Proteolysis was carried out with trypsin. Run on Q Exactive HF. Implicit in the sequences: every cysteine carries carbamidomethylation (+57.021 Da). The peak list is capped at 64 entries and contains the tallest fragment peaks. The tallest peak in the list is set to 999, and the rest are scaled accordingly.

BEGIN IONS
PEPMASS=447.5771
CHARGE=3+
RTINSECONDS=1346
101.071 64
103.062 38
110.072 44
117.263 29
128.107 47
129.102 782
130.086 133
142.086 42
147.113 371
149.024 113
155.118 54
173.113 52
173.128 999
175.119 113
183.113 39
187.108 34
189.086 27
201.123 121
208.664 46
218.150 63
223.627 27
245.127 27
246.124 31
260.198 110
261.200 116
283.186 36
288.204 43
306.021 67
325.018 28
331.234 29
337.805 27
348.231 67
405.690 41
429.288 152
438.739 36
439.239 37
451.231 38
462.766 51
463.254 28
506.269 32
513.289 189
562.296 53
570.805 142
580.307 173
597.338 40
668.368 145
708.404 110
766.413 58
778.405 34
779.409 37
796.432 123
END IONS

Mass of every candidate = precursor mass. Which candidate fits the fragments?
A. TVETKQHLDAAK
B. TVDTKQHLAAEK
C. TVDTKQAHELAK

Answer: C (TVDTKQAHELAK).

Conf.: 0.99
Peak annotations: 101.071 -> imm(Q), 110.072 -> imm(H), 129.102 -> y1-H2O, 130.086 -> y1-NH3, 147.113 -> y1, 173.128 -> a2, 183.113 -> b2-H2O, 201.123 -> b2, 218.150 -> y2, 331.234 -> y3, 451.231 -> AHEL internal, 462.766 -> y8 2+, 513.289 -> y9 2+, 562.296 -> b10 2+, 570.805 -> y10 2+, 580.307 -> y5-NH3, 597.338 -> y5, 668.368 -> y6, 779.409 -> y7-NH3, 796.432 -> y7